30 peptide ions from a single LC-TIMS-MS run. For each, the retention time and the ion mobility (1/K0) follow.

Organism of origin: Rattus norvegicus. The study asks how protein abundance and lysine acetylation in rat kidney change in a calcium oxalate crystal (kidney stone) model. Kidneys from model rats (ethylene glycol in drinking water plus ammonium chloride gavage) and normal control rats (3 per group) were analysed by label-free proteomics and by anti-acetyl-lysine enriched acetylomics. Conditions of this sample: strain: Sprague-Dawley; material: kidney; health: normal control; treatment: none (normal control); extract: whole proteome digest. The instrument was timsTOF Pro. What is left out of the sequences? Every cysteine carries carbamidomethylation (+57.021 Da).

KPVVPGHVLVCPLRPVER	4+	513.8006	37.4	0.925
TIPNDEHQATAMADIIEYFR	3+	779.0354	79.1	0.950
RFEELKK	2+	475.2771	7.9	0.862
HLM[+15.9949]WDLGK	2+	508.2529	33.1	0.871
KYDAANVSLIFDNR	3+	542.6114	55.6	0.817
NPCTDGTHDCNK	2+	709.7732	6.3	0.980
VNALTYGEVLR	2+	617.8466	49.2	0.939
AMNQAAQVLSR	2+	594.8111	26.1	0.921
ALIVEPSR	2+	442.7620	26.3	0.838
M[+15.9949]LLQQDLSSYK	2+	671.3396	39.1	0.990
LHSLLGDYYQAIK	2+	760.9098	56.0	1.077
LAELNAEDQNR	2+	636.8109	16.8	0.941
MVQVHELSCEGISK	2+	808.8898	29.2	1.082
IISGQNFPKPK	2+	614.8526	20.9	0.995
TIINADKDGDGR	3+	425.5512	9.6	0.765
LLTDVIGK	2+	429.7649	41.3	0.796
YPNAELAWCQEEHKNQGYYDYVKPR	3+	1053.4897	44.2	1.144
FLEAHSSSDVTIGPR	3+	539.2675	31.9	0.836
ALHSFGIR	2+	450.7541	21.5	0.860
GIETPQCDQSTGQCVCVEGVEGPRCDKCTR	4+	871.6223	29.1	0.991
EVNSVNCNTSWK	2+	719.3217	19.1	0.995
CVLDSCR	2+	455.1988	12.0	0.825
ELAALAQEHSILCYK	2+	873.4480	53.5	1.181
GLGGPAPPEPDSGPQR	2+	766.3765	23.9	1.010
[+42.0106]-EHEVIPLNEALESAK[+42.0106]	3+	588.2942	43.3	0.840
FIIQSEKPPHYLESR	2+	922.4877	36.1	1.200
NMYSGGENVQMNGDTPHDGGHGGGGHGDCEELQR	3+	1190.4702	20.9	1.171
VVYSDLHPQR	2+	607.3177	16.5	0.974
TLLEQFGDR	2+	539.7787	44.0	0.890
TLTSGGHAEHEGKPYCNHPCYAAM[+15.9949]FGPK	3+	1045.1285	24.2	1.164